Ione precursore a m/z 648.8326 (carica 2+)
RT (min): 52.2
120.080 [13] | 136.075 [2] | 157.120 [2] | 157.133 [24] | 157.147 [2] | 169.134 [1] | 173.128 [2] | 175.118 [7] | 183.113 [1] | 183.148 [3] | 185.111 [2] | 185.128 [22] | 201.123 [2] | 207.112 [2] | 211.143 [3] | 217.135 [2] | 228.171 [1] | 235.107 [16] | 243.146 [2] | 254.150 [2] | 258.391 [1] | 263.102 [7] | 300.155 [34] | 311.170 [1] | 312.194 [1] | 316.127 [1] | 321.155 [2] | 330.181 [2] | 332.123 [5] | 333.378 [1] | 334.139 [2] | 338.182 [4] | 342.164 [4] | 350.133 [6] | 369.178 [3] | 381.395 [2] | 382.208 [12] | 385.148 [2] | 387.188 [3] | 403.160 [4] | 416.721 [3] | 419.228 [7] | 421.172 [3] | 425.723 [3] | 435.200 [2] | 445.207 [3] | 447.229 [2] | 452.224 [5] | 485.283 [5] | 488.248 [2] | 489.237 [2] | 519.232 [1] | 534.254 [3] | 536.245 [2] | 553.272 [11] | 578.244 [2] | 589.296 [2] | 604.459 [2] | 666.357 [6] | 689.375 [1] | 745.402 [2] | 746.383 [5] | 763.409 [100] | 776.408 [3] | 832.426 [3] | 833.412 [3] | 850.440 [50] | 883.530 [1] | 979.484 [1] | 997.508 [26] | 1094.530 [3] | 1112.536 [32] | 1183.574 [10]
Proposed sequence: LADFSPLTNYR
Confidence in the match: near certain
Alternative assignments: none found
Modified residues: none
Chemical formula: C59H89N15O18
Calculated monoisotopic mass: 1295.6510 Da
Intensity explained: 85%
Bond coverage: 10 of 10
Order taken from the database: none
Ion assignments: 175.118 (y1), 338.182 (y2), 452.224 (y3), 553.272 (y4), 666.357 (y5), 763.409 (y6), 382.208 (y6^2), 850.440 (y7), 425.723 (y7^2), 997.508 (y8), 1112.536 (y9), 1183.574 (y10), 185.128 (b2), 300.155 (b3), 534.254 (b5), 321.155 (y2-NH3), 435.200 (y3-NH3), 536.245 (y4-NH3), 745.402 (y6-H2O), 746.383 (y6-NH3), 832.426 (y7-H2O), 833.412 (y7-NH3), 416.721 (y7-H2O^2), 1094.530 (y9-H2O), 157.133 (a2), 183.148 (internal PL-CO), 207.112 (internal FS-CO), 211.143 (internal PL), 235.107 (internal FS), 263.102 (internal DF), 332.123 (internal DFS-H2O), 334.139 (internal ADF), 350.133 (internal DFS), 421.172 (internal ADFS), 589.296 (internal PLTNY), 120.080 (imm. F), 136.075 (imm. Y)

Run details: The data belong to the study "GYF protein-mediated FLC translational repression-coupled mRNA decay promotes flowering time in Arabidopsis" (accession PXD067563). The sample comes from Arabidopsis thaliana. GFP-Trap immunoprecipitation followed by mass spectrometry was used to identify proteins interacting with the GYF1 protein, which regulates FLC mRNA decay and translation and thereby flowering time in Arabidopsis. One-week-old gyf-1 seedlings complemented with pGYF1-GYF1-GFP were compared with wild-type seedlings lacking the GFP fusion, which served as a background control. Conditions of this sample: material: seedlings; time: 1 week old; genotype: wild type; treatment: GFP-Trap pull-down; extract: GFP-Trap immunoprecipitate, on-bead digest. Cleavage enzyme: trypsin. The spectra come from Orbitrap Eclipse, and fragmentation was by HCD.